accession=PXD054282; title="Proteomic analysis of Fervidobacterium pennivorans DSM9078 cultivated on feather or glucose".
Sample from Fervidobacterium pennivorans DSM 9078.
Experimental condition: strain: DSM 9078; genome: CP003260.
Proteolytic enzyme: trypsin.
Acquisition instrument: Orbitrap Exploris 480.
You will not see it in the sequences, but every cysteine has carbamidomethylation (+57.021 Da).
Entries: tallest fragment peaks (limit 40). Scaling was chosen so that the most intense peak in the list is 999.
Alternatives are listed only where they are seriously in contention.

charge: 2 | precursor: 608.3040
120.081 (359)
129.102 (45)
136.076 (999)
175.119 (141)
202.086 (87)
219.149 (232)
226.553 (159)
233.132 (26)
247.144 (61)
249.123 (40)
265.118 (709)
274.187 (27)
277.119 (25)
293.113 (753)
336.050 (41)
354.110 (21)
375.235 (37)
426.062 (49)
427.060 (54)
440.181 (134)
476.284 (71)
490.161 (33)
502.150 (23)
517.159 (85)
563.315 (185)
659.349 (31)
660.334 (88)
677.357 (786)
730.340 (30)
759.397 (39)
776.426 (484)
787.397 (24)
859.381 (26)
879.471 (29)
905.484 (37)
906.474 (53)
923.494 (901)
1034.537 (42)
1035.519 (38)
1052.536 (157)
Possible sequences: {"YEFVNSTTVR": "99%"}
Calculated mass: 1214.5932 Da; Precursor error: +0.2 ppm; Explained intensity: 89%; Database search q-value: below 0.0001; Order taken from the database: none
Peak identities: 175.12 is y1 +R, 274.19 is y2 +V, 375.24 is y3 +T, 476.28 is y4 +T, 563.32 is y5 +S, 677.36 is y6 +N, 776.43 is y7 +V, 923.49 is y8 +F, 1052.54 is y9 +E, 293.11 is b2 +YE, 440.18 is b3 +F, 659.35 is y6-H2O, 660.33 is y6-NH3, 759.40 is y7-NH3, 905.48 is y8-H2O, 906.47 is y8-NH3, 1035.52 is y9-NH3, 265.12 is a2, 219.15 is FV-CO internal, 247.14 is FV internal, 249.12 is EF-CO internal, 277.12 is EF internal, 120.08 is immonium F, 136.08 is immonium Y